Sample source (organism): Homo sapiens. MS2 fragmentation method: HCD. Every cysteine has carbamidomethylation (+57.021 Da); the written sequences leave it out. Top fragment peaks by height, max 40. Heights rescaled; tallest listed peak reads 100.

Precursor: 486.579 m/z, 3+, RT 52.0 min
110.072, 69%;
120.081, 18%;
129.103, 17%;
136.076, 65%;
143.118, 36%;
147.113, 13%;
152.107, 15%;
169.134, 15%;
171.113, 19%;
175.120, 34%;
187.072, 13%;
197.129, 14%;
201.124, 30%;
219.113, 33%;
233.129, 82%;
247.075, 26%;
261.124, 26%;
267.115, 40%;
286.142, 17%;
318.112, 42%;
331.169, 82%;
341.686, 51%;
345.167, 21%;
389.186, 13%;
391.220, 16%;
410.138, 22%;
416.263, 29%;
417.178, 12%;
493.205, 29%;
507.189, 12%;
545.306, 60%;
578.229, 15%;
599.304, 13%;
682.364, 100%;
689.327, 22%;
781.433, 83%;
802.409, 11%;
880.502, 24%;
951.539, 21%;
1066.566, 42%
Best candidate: PYMDAVVHEIQR (confidence 0.99)
Modified residues: none
Molecular formula: C64H100N18O19S
Calculated mass: 1456.7133 Da
Share of listed intensity explained: 71%
Cleavages seen: 9 of 11
From protein: Cytochrome P450 2E1 (CYP2E1, P05181)
Protein positions: 348-359
Protein's organism: Homo sapiens
Measured neutral mass: 1456.715 Da
Matched peaks:
110.072, 69% "immonium H";
120.081, 18% "none";
129.103, 17% "none";
136.076, 65% "immonium Y";
143.118, 36% "int. AV-CO";
147.113, 13% "none";
152.107, 15% "none";
169.134, 15% "none";
171.113, 19% "int. AV";
175.120, 34% "y1+";
187.072, 13% "int. DA";
197.129, 14% "none";
201.124, 30% "none";
219.113, 33% "none";
233.129, 82% "a2+";
247.075, 26% "int. MD";
261.124, 26% "b2+";
267.115, 40% "none";
286.142, 17% "int. DAV";
318.112, 42% "int. MDA";
331.169, 82% "none";
341.686, 51% "y5++";
345.167, 21% "none";
389.186, 13% "none";
391.220, 16% "y6++";
410.138, 22% "int. YMD";
416.263, 29% "y3+";
417.178, 12% "int. MDAV";
493.205, 29% "none";
507.189, 12% "b4+";
545.306, 60% "y4+";
578.229, 15% "b5+";
599.304, 13% "y10++";
682.364, 100% "y5+";
689.327, 22% "none";
781.433, 83% "y6+";
802.409, 11% "none";
880.502, 24% "y7+";
951.539, 21% "y8+";
1066.566, 42% "y9+"